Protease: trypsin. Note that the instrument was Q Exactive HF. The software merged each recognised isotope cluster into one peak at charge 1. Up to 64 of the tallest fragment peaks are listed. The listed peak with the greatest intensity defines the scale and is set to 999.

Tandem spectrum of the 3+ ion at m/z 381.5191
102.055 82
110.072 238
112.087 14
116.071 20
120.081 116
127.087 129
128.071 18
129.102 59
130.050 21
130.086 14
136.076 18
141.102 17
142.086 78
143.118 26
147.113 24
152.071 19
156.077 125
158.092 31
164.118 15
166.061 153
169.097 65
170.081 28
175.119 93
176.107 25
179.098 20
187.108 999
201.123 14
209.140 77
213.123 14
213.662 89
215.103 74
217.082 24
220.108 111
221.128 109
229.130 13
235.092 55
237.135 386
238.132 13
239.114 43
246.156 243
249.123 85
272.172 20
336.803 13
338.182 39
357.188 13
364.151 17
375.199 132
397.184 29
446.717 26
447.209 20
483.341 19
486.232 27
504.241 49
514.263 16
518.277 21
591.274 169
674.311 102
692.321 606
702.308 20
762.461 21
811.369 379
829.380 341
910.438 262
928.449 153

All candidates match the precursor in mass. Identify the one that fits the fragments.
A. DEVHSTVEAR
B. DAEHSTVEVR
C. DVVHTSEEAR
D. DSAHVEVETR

C = DVVHTSEEAR.

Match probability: 0.99
Assignments: 187.11 a2, 692.32 y6, 237.14 VH internal, 811.37 y7-18, 829.38 y7, 910.44 y8-18, 246.16 y2, 110.07 immonium H, 591.27 y5, 928.45 y8, 375.20 y3, 674.31 y6-18, 175.12 y1, 102.06 immonium E, 209.14 VH-28 internal, 215.10 b2, 504.24 y4, 239.11 HT internal, 338.18 VHT internal, 158.09 y1-17, 486.23 y4-18, 217.08 SE internal, 179.10 y3-18(2+), 514.26 y9(2+), 112.09 immonium R-17, 229.13 y2-17, 357.19 y3-18